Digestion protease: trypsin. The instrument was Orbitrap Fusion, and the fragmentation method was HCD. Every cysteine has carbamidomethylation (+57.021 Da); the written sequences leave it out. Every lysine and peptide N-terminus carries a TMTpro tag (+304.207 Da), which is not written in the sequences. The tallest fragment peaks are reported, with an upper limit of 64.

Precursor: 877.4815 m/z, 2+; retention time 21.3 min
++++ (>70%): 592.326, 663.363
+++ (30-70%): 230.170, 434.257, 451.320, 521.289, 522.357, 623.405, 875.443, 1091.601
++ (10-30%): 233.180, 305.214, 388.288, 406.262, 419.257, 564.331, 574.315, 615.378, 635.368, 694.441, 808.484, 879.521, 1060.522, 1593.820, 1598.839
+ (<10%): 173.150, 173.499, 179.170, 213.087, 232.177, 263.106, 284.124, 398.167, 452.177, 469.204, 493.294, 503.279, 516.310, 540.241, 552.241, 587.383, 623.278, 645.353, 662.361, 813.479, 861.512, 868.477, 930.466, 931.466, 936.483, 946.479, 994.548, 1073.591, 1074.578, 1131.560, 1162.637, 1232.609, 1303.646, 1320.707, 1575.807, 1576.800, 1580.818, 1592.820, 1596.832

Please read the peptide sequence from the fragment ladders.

For precursor m/z 877.4815 and charge 2+: neutral mass 1752.948 Da.

The y series goes from the C-terminus, and its starting value is water plus a proton (19.018):
y1 451.320: +432.302 = K(+304.21)
y2 522.357: +71.037 = A
y3 623.405: +101.048 = T
y4 694.441: +71.036 = A
y5 808.484: +114.043 = N
y6 879.521: +71.037 = A
y7 994.548: +115.027 = D
y8 1091.601: +97.053 = P
y9 1162.637: +71.036 = A
y11 1320.707: +158.070 = a gap that fits A + S, or G + T (order open)
Interval from the last y ion to the full peptide (MH+): 433.25 = E with the terminal +304.21

From a start of one proton (1.007), the b ions read from the N-terminal end:
b1 434.257: +433.250 = E with the terminal +304.21
b2 521.289: +87.032 = S
b3 592.326: +71.037 = A
b4 663.363: +71.037 = A
b6 875.443: +212.080 = a gap that fits D + P (order open)
b7 946.479: +71.036 = A
b8 1060.522: +114.043 = N
b9 1131.560: +71.038 = A
b10 1232.609: +101.049 = T
b11 1303.646: +71.037 = A
Remaining mass between the last b ion and MH+ - H2O: 432.30 = K(+304.21)

The matching peptide is ESAAPDANATAK; 1752.950 Da is its calculated mass.

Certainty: near certain, 99%
Marked peaks:
internal PD: 213.087
internal APD: 284.124
intact tag: 305.214
internal PDAN: 398.167
a1: 406.262
b1: 434.257
y1: 451.320
internal PDANA: 469.204
a2: 493.294
b2-H2O: 503.279
b2: 521.289
y2: 522.357
a3: 564.331
b3-H2O: 574.315
b3: 592.326
y3: 623.405
a4: 635.368
b4-H2O: 645.353
b4: 663.363
y4: 694.441
y5: 808.484
y6-H2O: 861.512
precursor-H2O^2: 868.477
b6: 875.443
y6: 879.521
b7: 946.479
y7: 994.548
b8: 1060.522
y8-H2O: 1073.591
y8-NH3: 1074.578
y8: 1091.601
b9: 1131.560
y9: 1162.637
b10: 1232.609
b11: 1303.646
y11: 1320.707